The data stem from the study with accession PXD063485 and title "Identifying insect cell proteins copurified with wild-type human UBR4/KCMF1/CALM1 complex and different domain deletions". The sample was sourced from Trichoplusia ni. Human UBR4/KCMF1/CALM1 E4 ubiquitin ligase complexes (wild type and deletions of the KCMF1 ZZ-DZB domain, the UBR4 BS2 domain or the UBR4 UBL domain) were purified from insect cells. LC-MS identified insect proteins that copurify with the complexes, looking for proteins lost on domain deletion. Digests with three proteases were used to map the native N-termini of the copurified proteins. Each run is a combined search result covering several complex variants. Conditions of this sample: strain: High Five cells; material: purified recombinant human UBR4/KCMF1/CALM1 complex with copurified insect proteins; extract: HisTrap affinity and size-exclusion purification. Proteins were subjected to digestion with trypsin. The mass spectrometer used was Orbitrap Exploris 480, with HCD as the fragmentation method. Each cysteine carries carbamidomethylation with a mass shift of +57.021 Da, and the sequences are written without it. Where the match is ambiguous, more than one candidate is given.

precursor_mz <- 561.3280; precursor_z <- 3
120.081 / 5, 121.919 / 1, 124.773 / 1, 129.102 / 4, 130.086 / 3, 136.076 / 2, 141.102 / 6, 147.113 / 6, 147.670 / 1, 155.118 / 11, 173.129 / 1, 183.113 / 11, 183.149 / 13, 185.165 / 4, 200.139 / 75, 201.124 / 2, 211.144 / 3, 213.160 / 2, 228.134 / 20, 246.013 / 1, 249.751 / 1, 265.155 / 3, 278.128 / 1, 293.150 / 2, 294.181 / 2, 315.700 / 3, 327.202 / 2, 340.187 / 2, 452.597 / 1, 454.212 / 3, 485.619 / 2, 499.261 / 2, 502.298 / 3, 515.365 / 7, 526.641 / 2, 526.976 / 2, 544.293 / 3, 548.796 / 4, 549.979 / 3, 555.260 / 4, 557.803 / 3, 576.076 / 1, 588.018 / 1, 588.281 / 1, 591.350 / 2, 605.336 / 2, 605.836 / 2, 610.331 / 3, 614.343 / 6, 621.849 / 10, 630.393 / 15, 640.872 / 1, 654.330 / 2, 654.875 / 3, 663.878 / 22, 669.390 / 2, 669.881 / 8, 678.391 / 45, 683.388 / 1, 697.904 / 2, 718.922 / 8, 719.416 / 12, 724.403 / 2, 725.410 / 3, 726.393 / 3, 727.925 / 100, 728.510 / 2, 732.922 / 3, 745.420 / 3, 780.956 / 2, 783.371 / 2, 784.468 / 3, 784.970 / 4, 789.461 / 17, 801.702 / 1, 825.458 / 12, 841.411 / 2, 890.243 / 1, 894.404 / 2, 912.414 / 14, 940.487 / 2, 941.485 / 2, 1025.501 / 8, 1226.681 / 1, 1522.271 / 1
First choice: NIVINRNIDDRVLK
Assignment confidence: 99%
Modifications: none; Chemical formula: C72H128N24O22; Theoretical neutral mass: 1680.9635 Da; Error: -0.8 ppm; Explained intensity: 60%; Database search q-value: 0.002; Measured neutral mass: 1680.962 Da; Residues the ladder does not order: N5-I8, R11-L13
Assignments: {"y1-H2O": 129.102, "y1-NH3": 130.086, "y1": 147.113, "IV-CO internal": 185.165, "a2": 200.139, "IV internal": 213.160, "b2": 228.134, "y5^2": 315.700, "b3": 327.202, "y11^3": 452.597, "y12^3": 485.619, "RNID internal": 499.261, "y4": 515.365, "y10^2": 621.849, "y5": 630.393, "y11-H2O^2": 669.390, "y11-NH3^2": 669.881, "y11^2": 678.391, "y12-H2O^2": 718.922, "y12-NH3^2": 719.416, "y12^2": 727.925, "y6": 745.420, "y13^2": 784.468, "y13^2 M+1": 784.970}